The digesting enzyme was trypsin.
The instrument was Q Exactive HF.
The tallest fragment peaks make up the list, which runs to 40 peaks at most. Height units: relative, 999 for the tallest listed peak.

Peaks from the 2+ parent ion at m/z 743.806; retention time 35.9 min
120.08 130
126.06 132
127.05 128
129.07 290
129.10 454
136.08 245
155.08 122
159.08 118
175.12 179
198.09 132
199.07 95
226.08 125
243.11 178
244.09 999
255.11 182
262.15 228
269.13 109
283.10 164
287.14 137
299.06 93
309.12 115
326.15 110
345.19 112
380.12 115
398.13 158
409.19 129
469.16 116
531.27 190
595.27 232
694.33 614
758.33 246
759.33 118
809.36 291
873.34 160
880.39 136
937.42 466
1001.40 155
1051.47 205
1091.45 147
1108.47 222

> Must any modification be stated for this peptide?
Reportable modification: yes; oxidation on M12.

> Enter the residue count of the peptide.
14 residues.

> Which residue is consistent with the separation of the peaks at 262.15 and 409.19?
Peak-to-peak difference 147.04; matches methionine (M) with oxidation, residue mass 147.04.

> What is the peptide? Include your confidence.
AGDAGNGADYWM[Oxidation]SR
ID confidence: very high, 99%

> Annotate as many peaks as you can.
129.07: b2, 136.08: immonium Y, 175.12: y1, 226.08: b3-H2O, 243.11: int. AGN, 244.09: b3, 262.15: y2, 345.19: y3-CH4SO, 409.19: y3, 469.16: b6-NH3, 531.27: y4-CH4SO, 595.27: y4, 694.33: y5-CH4SO, 758.33: y5, 809.36: y6-CH4SO, 873.34: y6, 880.39: y7-CH4SO, 937.42: y8-CH4SO, 1001.40: y8

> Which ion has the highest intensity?
Assignment for m/z 244.09: b3, i.e. the first 3 residues (AGD), charge 1+.

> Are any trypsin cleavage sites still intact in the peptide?
Missed sites: 0.